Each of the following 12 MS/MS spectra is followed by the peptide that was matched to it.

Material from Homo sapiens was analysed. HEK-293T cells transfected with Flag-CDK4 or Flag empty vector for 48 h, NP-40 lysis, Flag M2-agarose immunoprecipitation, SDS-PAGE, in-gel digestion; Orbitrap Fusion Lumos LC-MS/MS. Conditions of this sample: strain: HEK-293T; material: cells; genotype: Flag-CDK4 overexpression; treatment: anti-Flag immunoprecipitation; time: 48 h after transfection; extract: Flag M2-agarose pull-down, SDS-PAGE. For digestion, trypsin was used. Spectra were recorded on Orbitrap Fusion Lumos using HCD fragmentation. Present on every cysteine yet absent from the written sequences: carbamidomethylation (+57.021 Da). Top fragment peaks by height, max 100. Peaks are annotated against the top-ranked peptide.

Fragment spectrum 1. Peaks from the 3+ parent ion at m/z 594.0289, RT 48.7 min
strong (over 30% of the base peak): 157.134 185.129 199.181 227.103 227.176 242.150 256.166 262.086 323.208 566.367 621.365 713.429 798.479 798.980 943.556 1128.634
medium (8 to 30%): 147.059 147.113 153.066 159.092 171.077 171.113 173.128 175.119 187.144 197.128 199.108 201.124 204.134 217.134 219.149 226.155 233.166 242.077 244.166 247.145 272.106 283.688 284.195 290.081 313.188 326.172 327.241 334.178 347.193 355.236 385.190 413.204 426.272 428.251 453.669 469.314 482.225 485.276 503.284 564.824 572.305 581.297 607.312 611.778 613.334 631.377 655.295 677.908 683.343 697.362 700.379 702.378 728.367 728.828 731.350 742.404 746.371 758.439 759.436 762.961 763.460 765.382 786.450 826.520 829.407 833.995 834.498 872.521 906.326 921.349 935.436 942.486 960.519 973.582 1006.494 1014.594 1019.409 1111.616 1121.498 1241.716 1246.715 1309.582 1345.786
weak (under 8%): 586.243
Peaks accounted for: 147.113 -> y1, 157.134 -> a2, 185.129 -> b2, 242.150 -> AAV internal, 256.166 -> b3, 284.195 -> VAL internal, 313.188 -> AIQ internal, 327.241 -> a4, 347.193 -> y3, 355.236 -> b4, 426.272 -> b5, 428.251 -> y4-H2O, 485.276 -> y5-H2O, 503.284 -> y5, 564.824 -> y11 2+, 621.365 -> y12 2+, 631.377 -> y6, 677.908 -> y13 2+, 713.429 -> y14 2+, 742.404 -> y7-NH3, 759.436 -> y7, 762.961 -> y15 2+, 763.460 -> y15 2+ iso1, 798.479 -> y16 2+, 798.980 -> y16 2+ iso1, 833.995 -> y17 2+, 834.498 -> y17 2+ iso1, 872.521 -> y8, 943.556 -> y9, 1014.594 -> y10, 1111.616 -> y11-NH3, 1128.634 -> y11, 1241.716 -> y12
Likeliest peptide: LAAVALINAAIQKGVAEK
Confidence: 99%

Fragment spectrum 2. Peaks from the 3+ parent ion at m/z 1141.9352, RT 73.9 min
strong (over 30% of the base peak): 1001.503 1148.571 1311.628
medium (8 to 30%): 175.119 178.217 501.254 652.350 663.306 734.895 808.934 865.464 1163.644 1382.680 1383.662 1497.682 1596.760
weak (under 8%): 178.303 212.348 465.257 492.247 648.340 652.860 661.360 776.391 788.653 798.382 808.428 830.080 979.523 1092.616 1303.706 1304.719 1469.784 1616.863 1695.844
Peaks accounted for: 175.119 -> y1, 492.247 -> b5, 501.254 -> y9 2+, 648.340 -> b7, 663.306 -> y6, 776.391 -> y7, 979.523 -> b10, 1001.503 -> y9, 1092.616 -> b11, 1148.571 -> y10, 1163.644 -> b12, 1303.706 -> b14-H2O, 1304.719 -> b14-H2O iso1, 1311.628 -> y11, 1382.680 -> y12, 1497.682 -> y13, 1596.760 -> y14, 1695.844 -> y15
Likeliest peptide: YGSAIGVLAFLASAFFLVVDAYFPQISNATDR
Confidence: 90%

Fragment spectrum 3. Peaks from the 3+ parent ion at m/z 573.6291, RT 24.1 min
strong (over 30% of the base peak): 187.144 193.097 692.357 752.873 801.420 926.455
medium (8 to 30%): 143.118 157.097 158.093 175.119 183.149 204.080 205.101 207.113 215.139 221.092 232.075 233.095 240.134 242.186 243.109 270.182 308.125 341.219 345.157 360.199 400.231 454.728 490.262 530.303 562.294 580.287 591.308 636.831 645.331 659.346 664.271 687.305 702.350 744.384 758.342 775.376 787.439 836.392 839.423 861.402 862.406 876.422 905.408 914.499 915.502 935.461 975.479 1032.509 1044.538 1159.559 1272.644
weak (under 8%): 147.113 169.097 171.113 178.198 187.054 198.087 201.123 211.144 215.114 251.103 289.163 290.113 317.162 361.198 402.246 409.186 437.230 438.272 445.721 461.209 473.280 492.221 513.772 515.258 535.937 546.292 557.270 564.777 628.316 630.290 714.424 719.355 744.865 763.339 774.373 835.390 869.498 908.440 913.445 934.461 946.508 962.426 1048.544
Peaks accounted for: 158.093 -> y1-NH3, 175.119 -> y1, 187.144 -> a2, 215.139 -> b2, 289.163 -> y2, 402.246 -> y3, 461.209 -> TMLD internal, 513.772 -> y8-H2O 2+, 530.303 -> y4, 580.287 -> y9 2+, 628.316 -> y10-NH3 2+, 636.831 -> y10 2+, 659.346 -> y5, 702.350 -> y11 2+, 752.873 -> y12 2+, 787.439 -> y6, 915.502 -> y7, 1044.538 -> y8, 1159.559 -> y9, 1272.644 -> y10
Likeliest peptide: TITMLDEQKEQLNR
Confidence: 99%

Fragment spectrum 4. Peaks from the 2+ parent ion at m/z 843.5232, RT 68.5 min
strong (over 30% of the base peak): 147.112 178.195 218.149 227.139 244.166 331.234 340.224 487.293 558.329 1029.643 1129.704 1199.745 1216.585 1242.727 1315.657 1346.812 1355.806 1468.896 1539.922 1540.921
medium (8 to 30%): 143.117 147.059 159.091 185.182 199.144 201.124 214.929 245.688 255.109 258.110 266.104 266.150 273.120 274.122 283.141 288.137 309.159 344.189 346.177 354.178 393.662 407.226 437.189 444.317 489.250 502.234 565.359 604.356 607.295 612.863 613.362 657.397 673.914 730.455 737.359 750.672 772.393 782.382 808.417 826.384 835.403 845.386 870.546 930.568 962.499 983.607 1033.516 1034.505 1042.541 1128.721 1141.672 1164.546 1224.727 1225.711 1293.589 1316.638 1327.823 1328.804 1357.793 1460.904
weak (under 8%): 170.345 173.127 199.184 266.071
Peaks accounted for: 147.112 -> y1, 199.144 -> a2, 201.124 -> y2-NH3, 218.149 -> y2, 227.139 -> b2, 331.234 -> y3, 340.224 -> b3, 444.317 -> y4, 487.293 -> b4, 558.329 -> b5, 612.863 -> b12-H2O 2+, 613.362 -> b12-NH3 2+, 657.397 -> b6, 673.914 -> y13 2+, 730.455 -> y14 2+, 930.568 -> y9, 983.607 -> b9, 1029.643 -> y10, 1128.721 -> y11, 1141.672 -> b11, 1199.745 -> y12, 1224.727 -> b12-H2O, 1225.711 -> b12-NH3, 1242.727 -> b12, 1328.804 -> y13-H2O, 1346.812 -> y13, 1355.806 -> b13, 1468.896 -> b14, 1539.922 -> b15, 1540.921 -> b15 iso1
Likeliest peptide: [Acetyl]-AILFAVVARGTTILAK
Confidence: 99%

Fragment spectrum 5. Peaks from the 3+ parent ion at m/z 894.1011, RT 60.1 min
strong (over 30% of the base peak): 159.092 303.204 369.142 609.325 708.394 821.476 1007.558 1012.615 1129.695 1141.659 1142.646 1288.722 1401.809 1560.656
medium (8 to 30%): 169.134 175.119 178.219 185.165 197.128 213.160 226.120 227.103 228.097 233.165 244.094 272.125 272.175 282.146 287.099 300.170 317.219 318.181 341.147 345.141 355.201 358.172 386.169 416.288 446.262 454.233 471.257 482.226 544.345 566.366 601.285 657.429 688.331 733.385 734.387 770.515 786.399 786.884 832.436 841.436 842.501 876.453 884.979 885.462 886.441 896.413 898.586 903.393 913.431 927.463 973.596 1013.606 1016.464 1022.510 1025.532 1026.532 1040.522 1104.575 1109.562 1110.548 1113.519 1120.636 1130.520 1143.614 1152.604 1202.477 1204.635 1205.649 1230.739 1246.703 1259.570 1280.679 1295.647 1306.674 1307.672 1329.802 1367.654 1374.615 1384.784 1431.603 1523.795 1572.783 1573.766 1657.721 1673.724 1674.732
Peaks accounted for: 159.092 -> immonium W, 228.097 -> b3-H2O, 317.219 -> y3, 446.262 -> y4, 609.325 -> y5, 708.394 -> y6, 821.476 -> y7, 903.393 -> b8, 1007.558 -> y8, 1016.464 -> b9, 1022.510 -> y17 2+, 1120.636 -> y9, 1130.520 -> b10, 1259.570 -> b11, 1431.603 -> b13, 1560.656 -> b14, 1673.724 -> b15, 1674.732 -> b15 iso1
Likeliest peptide: SSALDYHELNEDGELWLVYEGLK
Confidence: 99%

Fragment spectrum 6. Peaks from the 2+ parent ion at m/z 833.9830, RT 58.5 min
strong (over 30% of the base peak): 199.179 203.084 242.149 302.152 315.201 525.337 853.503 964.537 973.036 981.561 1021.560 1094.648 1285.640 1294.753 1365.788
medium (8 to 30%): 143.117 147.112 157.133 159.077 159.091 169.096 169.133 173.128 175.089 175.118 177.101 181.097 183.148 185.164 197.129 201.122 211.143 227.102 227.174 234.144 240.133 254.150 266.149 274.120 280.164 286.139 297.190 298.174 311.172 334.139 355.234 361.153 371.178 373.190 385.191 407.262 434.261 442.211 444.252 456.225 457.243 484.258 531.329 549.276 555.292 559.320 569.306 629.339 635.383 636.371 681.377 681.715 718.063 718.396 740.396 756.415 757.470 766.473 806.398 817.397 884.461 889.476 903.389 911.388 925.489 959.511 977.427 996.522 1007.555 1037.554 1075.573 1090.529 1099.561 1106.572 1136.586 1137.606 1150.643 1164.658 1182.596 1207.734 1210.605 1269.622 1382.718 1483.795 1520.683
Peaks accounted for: 147.112 -> y1, 175.089 -> a2, 201.122 -> y2-NH3, 203.084 -> b2, 242.149 -> AVA internal, 297.190 -> y3-H2O, 298.174 -> y3-NH3, 302.152 -> b3, 315.201 -> y3, 355.234 -> ILQ internal, 373.190 -> b4, 442.211 -> b5-H2O, 525.337 -> y5, 555.292 -> b6-H2O, 636.371 -> y6-NH3, 766.473 -> y7, 853.503 -> y8, 884.461 -> b9-NH3, 964.537 -> y9-NH3, 981.561 -> y9, 1094.648 -> y10, 1207.734 -> y11, 1294.753 -> y12, 1365.788 -> y13
Likeliest peptide: MAVASILQSLQPLPAK
Confidence: 99%

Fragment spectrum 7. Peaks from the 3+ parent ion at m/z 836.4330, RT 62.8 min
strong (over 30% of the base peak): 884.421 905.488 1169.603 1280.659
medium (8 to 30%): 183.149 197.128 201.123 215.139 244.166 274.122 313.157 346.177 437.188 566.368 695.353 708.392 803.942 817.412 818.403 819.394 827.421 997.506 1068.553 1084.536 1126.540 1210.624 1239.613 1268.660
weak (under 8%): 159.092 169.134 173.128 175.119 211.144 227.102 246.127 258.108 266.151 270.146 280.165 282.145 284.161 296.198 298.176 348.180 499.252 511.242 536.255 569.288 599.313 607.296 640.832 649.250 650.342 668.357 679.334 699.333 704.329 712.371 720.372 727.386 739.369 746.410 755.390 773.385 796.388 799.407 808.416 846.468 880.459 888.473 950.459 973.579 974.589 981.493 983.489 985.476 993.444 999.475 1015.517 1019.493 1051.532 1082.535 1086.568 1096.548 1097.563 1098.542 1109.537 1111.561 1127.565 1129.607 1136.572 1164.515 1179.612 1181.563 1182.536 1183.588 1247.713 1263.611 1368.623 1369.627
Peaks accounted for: 175.119 -> y1, 215.139 -> a2, 280.165 -> LPS-H2O internal, 298.176 -> LPS internal, 348.180 -> y5 2+, 650.342 -> b6-H2O, 668.357 -> b6, 695.353 -> y5, 746.410 -> y12-H2O 2+, 755.390 -> b7, 888.473 -> y7-NH3, 905.488 -> y7, 1051.532 -> y8-NH3, 1068.553 -> y8, 1084.536 -> y19 2+, 1098.542 -> a11, 1126.540 -> b11, 1169.603 -> y9, 1239.613 -> b12, 1268.660 -> y10
Likeliest peptide: ELPSQLSGEGQLVTYPLPFEFR
Confidence: 90%

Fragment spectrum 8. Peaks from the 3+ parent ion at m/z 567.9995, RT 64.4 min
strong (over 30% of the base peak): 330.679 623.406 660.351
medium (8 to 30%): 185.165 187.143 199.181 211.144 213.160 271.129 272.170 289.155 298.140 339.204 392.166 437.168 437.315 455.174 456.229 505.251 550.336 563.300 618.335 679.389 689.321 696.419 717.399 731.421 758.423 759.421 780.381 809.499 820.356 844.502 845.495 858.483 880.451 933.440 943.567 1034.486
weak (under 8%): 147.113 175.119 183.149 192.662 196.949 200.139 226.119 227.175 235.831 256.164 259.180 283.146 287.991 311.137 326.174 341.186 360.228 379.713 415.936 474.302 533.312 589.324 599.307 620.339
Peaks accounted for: 175.119 -> y1, 199.181 -> a2, 227.175 -> b2, 330.679 -> y6 2+, 392.166 -> PM[Oxidation]F internal, 505.251 -> LPM[Oxidation]F internal, 563.300 -> y5, 618.335 -> b5, 660.351 -> y6, 717.399 -> PM[Oxidation]FIIV internal, 731.421 -> b6, 759.421 -> y7, 844.502 -> b7, 858.483 -> y8, 943.567 -> b8
Likeliest peptide: LLPM[Oxidation]FIIVVPGMISR
Confidence: 99%

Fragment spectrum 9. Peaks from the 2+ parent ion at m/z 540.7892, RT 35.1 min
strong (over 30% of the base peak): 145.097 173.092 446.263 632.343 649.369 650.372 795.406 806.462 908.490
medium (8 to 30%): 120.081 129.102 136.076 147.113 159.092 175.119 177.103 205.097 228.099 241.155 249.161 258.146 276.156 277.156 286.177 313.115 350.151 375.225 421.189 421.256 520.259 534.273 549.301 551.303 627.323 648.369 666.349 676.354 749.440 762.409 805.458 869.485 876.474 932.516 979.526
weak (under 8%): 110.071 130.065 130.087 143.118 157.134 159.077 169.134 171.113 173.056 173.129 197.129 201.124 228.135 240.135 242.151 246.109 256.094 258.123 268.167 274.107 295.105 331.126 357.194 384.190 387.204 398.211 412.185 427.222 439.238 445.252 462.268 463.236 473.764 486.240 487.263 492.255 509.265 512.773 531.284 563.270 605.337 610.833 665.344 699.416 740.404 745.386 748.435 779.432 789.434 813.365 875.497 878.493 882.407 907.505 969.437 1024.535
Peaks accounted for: 129.102 -> y1-H2O, 130.087 -> y1-NH3, 136.076 -> immonium Y, 143.118 -> AV-CO internal, 145.097 -> a2, 147.113 -> y1, 159.092 -> immonium W, 171.113 -> AV internal, 173.092 -> b2, 249.161 -> LY-CO internal, 258.123 -> WA internal, 258.146 -> y2-H2O, 268.167 -> b3-H2O, 276.156 -> y2, 277.156 -> LY internal, 286.177 -> b3, 350.151 -> YW internal, 357.194 -> WAV internal, 375.225 -> y3, 398.211 -> y6 2+, 421.189 -> YWA internal, 446.263 -> y4, 463.236 -> LYW internal, 520.259 -> YWAV internal, 534.273 -> ALYW internal, 632.343 -> y5, 795.406 -> y6, 908.490 -> y7, 979.526 -> y8
Likeliest peptide: TALYWAVEK
Confidence: 99%

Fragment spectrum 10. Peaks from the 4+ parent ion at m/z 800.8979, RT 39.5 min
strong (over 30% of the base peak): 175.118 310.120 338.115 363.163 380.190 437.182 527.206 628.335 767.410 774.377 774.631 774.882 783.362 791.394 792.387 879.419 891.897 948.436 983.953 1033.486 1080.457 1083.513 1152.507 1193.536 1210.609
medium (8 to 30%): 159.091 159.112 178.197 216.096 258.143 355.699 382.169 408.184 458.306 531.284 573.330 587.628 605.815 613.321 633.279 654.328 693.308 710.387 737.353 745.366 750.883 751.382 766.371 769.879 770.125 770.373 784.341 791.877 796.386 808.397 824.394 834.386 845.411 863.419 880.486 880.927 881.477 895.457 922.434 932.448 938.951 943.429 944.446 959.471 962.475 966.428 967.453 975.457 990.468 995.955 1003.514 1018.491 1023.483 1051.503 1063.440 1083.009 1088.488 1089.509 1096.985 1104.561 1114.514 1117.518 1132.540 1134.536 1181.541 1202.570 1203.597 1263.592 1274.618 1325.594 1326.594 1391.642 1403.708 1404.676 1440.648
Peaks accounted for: 175.118 -> y1, 355.699 -> y6 2+, 458.306 -> y4, 573.330 -> y5, 587.628 -> y16 3+, 605.815 -> b11 2+, 654.328 -> b6, 710.387 -> y6, 767.410 -> b7, 796.386 -> prec-H2O 4+, 824.394 -> y15 2+, 880.486 -> b8, 880.927 -> y16 2+, 895.457 -> y8, 995.955 -> b18 2+, 1088.488 -> y20-NH3 2+, 1096.985 -> y20 2+, 1152.507 -> y21-NH3 2+, 1210.609 -> b11, 1440.648 -> b13
Likeliest peptide: LFGHAQLIQSDDDIGDHQPFANAHDVLAR
Confidence: 90%

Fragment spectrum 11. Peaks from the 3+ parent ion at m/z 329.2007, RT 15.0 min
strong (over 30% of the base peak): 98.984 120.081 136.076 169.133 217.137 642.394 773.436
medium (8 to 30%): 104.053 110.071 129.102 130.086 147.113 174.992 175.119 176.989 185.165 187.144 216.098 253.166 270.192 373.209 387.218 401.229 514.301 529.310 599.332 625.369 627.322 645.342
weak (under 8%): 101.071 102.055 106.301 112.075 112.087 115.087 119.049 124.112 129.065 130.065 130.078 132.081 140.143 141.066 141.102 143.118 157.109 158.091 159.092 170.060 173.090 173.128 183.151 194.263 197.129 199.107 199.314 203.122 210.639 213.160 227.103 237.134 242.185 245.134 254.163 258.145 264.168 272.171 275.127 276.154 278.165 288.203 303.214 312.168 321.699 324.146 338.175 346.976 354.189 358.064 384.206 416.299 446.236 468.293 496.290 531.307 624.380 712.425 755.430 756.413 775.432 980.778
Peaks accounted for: 102.055 -> immonium E, 104.053 -> immonium M, 112.087 -> immonium R-NH3, 129.102 -> y1-H2O, 130.086 -> y1-NH3, 147.113 -> y1, 185.165 -> a2, 213.160 -> b2, 258.145 -> y2-H2O, 276.154 -> y2, 321.699 -> y5 2+, 373.209 -> y3, 387.218 -> y6 2+, 496.290 -> LRPE internal, 529.310 -> y4, 624.380 -> y5-H2O, 625.369 -> y5-NH3, 642.394 -> y5, 755.430 -> y6-H2O, 756.413 -> y6-NH3, 773.436 -> y6
Likeliest peptide: VLMLRPEK
Confidence: 99%

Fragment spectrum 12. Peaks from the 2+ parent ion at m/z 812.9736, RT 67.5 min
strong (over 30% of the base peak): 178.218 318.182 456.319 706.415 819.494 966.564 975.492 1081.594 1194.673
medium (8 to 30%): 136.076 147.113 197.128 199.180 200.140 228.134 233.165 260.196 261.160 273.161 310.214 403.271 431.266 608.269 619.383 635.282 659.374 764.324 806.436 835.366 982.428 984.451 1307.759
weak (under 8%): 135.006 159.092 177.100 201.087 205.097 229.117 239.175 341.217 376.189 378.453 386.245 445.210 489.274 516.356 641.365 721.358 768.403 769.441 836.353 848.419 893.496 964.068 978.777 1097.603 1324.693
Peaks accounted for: 136.076 -> immonium Y, 147.113 -> y1, 197.128 -> PV internal, 205.097 -> GF internal, 229.117 -> LD internal, 233.165 -> FL-CO internal, 260.196 -> y2, 261.160 -> FL internal, 310.214 -> PVI internal, 318.182 -> b3, 376.189 -> LDF internal, 403.271 -> a4, 431.266 -> b4, 456.319 -> y4, 489.274 -> FLLD internal, 619.383 -> y5, 641.365 -> b6-H2O, 659.374 -> b6, 706.415 -> y6, 806.436 -> b7, 819.494 -> y7, 966.564 -> y8, 1081.594 -> y9, 1194.673 -> y10, 1307.759 -> y11
Likeliest peptide: LGFLLDFISYPVIK
Confidence: 99%